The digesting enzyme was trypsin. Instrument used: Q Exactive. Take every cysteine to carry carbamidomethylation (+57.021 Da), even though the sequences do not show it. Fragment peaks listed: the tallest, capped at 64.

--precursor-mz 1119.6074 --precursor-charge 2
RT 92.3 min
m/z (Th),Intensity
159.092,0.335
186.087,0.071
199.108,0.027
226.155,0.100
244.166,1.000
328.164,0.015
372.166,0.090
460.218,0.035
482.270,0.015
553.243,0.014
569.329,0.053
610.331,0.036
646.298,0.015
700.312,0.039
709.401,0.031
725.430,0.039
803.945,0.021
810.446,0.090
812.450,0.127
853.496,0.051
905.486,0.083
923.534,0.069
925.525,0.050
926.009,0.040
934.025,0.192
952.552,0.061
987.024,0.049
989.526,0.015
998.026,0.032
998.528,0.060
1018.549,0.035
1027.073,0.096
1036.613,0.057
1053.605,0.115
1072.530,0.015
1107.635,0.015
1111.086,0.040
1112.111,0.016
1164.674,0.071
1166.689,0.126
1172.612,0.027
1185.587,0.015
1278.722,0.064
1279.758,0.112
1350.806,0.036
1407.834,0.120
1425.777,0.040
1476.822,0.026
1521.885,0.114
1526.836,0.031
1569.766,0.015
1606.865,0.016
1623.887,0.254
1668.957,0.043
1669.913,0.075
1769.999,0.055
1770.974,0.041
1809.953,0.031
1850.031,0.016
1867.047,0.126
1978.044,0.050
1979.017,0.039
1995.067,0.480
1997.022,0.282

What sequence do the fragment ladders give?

The precursor, m/z 1119.6074 with charge state 2+, has neutral mass 2237.200 Da.

Here is the y series, read from the C-terminus and starting from water plus a proton (19.018):
y2 244.166: +225.148 = a gap that could be K + P
y? 569.329: +325.163 = an unresolved gap
y? 725.430: +156.101 = R
y? 853.496: +128.066 = Q
y? 952.552: +99.056 = V
y? 1053.605: +101.053 = T
y? 1166.689: +113.084 = L/I
y? 1279.758: +113.069 = L/I
y? 1350.806: +71.048 = A
y? 1407.834: +57.028 = G
y? 1521.885: +114.051 = N
y? 1668.957: +147.072 = F
y? 1769.999: +101.042 = T
y? 1867.047: +97.048 = P
The whole peptide (MH+) lies 371.16 above the last y ion, matching an unresolved gap

b series (read from the N-terminus; start 1.007, a proton):
b2 186.087: +185.080 = a gap that could be A + N, or G + Q
b3 372.166: +186.079 = W
b? 1072.530: +700.364 = an unresolved gap
b? 1995.067: +922.537 = an unresolved gap
The last b ion falls 225.13 short of MH+ minus water, which corresponds to a gap that could be K + P, or P + Q

Result: [185.080 Da]WPTFNGALLTVQR[325.163 Da][225.148 Da], incomplete where a mass is shown. Any L could be I.

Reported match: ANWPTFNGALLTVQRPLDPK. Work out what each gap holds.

185.080: AN, 185.080 by calculation
325.163: PLD, 325.164 by calculation
225.148: PK, 225.148 by calculation
Total: 2237.196 Da calculated, 2237.200 Da from the precursor.

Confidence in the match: 99%
Assignments: imm W at 159.092; b(2)+ at 186.087; internal PT at 199.108; y(2)-H2O+ at 226.155; y(2)+ at 244.166; b(3)+ at 372.166; internal PTFN at 460.218; internal RPLD at 482.270; b(5)-NH3+ at 553.243; y(5)+ at 569.329; b(6)-NH3+ at 700.312; y(6)+ at 725.430; y(7)+ at 853.496; y(17)-NH3++ at 925.525; y(17)++ at 934.025; y(8)+ at 952.552; b(18)-NH3++ at 989.526; b(18)++ at 998.026; b(18)++ isotope at 998.528; y(18)-NH3++ at 1018.549; y(18)++ at 1027.073; y(9)+ at 1053.605; b(10)+ at 1072.530; precursor-NH3++ at 1111.086; y(10)+ at 1166.689; b(11)+ at 1185.587; y(11)+ at 1279.758; y(12)+ at 1350.806; y(13)+ at 1407.834; y(14)+ at 1521.885; y(15)+ at 1668.957; b(15)+ at 1669.913; y(16)+ at 1769.999; y(17)-NH3+ at 1850.031; y(17)+ at 1867.047; b(18)-NH3+ at 1978.044; b(18)+ at 1995.067